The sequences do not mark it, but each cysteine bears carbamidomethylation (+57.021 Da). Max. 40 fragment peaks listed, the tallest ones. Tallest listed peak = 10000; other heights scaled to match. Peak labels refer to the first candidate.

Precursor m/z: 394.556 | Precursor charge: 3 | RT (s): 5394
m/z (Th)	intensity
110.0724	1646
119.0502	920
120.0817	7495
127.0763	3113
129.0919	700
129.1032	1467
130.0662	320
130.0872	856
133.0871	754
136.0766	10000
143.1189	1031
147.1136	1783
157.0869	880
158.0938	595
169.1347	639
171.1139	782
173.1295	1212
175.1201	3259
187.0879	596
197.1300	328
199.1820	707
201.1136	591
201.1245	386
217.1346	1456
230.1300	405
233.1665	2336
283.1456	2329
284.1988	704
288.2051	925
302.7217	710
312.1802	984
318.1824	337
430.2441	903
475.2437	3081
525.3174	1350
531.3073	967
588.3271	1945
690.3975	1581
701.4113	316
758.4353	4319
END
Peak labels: 175.1201: y1 +R; 312.1802: y2 +H; 475.2437: y3 +Y; 588.3271: y4 +I; 701.4113: y5 +L; 758.4353: y6 +G; 158.0938: y1-NH3; 283.1456: a2; 143.1189: IG-CO internal; 171.1139: IG internal; 284.1988: IGL internal; 318.1824: FIG internal; 110.0724: Imm-H; 120.0817: Imm-F; 136.0766: Imm-Y
Candidates, best first:
- YFIGLIYHR [99%]
PTMs: none | Explained intensity: 60% | Protein: C-type lectin domain family 5 member A (CLEC5A, Q9NY25) | Protein positions: 127-135 | Protein's organism: Homo sapiens | Observed mass: 1180.646 Da | Order not shown by the fragments: Y1-I3

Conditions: The sample was obtained from Homo sapiens. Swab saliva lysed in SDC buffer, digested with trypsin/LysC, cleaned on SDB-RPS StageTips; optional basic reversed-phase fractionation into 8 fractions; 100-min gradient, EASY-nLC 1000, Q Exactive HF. Proteolytic enzyme: trypsin. Precursor fragmentation: HCD.